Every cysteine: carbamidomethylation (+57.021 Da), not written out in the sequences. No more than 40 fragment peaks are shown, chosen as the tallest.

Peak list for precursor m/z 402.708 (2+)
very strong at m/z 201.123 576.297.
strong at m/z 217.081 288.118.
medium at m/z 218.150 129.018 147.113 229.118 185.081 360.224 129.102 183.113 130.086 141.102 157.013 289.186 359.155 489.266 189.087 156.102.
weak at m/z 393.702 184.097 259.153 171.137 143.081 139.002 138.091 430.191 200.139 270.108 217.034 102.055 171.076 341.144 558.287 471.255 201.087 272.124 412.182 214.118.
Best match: DLSEAAAK, confident
Modifications: none; Chemical formula: C33H57N9O14; Calculated monoisotopic mass: 803.4025 Da; Cleavages seen: 6 of 7; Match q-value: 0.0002
Fragment assignments:
* 147.113 = y1
* 218.150 = y2
* 289.186 = y3
* 360.224 = y4
* 489.266 = y5
* 576.297 = y6
* 229.118 = b2
* 129.102 = y1-H2O
* 130.086 = y1-NH3
* 200.139 = y2-H2O
* 471.255 = y5-H2O
* 558.287 = y6-H2O
* 201.123 = a2
* 393.702 = precursor-H2O++
* 143.081 = internal-AA
* 189.087 = internal-SE-CO
* 201.087 = internal-EA
* 214.118 = internal-AAA
* 217.081 = internal-SE
* 270.108 = internal-SEA-H2O
* 272.124 = internal-EAA
* 288.118 = internal-SEA
* 359.155 = internal-SEAA
* 102.055 = imm. E

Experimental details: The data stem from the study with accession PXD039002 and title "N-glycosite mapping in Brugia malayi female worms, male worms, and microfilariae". Species sampled: Brugia malayi. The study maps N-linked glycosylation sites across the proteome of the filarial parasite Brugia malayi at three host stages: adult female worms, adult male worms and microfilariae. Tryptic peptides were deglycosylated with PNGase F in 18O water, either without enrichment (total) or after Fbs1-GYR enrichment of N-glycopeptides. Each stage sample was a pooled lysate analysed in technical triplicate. Cleavage enzyme: trypsin. The instrument used was Q Exactive.